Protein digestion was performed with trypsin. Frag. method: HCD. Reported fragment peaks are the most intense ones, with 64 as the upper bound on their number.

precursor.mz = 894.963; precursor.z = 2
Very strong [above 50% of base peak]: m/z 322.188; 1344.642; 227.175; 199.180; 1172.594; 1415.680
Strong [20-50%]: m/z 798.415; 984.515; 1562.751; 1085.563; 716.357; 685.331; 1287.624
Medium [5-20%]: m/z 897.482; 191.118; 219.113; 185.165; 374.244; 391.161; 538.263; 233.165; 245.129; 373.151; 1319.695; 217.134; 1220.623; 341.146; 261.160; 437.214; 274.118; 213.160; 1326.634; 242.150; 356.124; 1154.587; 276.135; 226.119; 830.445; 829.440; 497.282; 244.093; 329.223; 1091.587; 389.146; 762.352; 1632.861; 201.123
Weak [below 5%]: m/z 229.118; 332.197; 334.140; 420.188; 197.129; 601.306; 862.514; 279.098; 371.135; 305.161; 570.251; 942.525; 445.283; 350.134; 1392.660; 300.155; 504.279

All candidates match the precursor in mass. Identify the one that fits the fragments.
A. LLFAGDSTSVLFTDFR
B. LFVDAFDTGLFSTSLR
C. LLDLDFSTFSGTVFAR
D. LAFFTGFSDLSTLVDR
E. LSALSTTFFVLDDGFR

Answer: A
Matching the b and y ions to the spectrum gives 16 for A, 1 for B, 2 for C, 2 for D and 2 for E.

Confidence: confident
Annotated peaks: {"int. VL-CO": 185.17, "int. FA-CO": 191.12, "a2": 199.18, "int. VL": 213.16, "int. FA": 219.11, "b2": 227.18, "int. LF-CO": 233.17, "int. AGD": 244.09, "int. LF": 261.16, "int. FAG": 276.14, "y2-NH3": 305.16, "y2": 322.19, "int. LFA": 332.20, "b3": 374.24, "int. FAGD": 391.16, "y3-NH3": 420.19, "y3": 437.21, "b4": 445.28, "y4": 538.26, "y5": 685.33, "y6": 798.42, "y7": 897.48, "y8": 984.52, "y9": 1085.56, "y10-H2O": 1154.59, "y10": 1172.59, "y11": 1287.62, "y12-H2O": 1326.63, "y12": 1344.64, "y13": 1415.68, "y14": 1562.75}